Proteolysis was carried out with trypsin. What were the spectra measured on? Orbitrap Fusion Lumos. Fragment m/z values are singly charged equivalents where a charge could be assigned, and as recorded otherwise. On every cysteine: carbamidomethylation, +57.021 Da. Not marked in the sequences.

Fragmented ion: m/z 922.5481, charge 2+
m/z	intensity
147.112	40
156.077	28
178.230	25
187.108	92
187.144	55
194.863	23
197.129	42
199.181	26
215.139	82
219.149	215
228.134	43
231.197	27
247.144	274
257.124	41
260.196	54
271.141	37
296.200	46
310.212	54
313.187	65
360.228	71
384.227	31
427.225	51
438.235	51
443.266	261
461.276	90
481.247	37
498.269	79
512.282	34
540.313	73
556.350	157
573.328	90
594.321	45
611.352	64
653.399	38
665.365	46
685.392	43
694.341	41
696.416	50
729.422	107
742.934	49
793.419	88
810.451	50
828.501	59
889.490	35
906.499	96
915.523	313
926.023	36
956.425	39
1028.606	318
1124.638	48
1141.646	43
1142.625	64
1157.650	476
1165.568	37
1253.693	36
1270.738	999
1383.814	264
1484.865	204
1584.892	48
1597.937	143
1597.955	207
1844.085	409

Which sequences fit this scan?
FVLTILELSVRPSELK - high, 99%

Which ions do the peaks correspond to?
1270.738 (y_11) | 1157.650 (y_10) | 1844.085 (prec) | 1028.606 (y_9) | 915.523 (y_8) | 247.144 (b_2) | 1383.814 (y_12) | 443.266 (b_4-18) | 219.149 (a_2) | 1597.955 (y_14) | 1484.865 (y_13) | 556.350 (b_5-18) | 729.422 (y_6) | 187.108 (internal SV) | 461.276 (b_4) | 573.328 (y_5) | 215.139 (internal LT) | 360.228 (b_3) | 828.501 (y_7) | 187.144 (internal LT-28) | 260.196 (y_2) | 742.934 (y_13^2) | 1584.892 (b_14) | 197.129 (internal LT-18) | 147.112 (y_1) | 1253.693 (y_11-17)

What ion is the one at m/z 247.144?
m/z 247.144, ion b_2, the first 2 residues (FV), charge 1+.

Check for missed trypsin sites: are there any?
No site was missed.

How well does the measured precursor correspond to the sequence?
The error is -0.1 ppm, given a calculated m/z of 922.5482.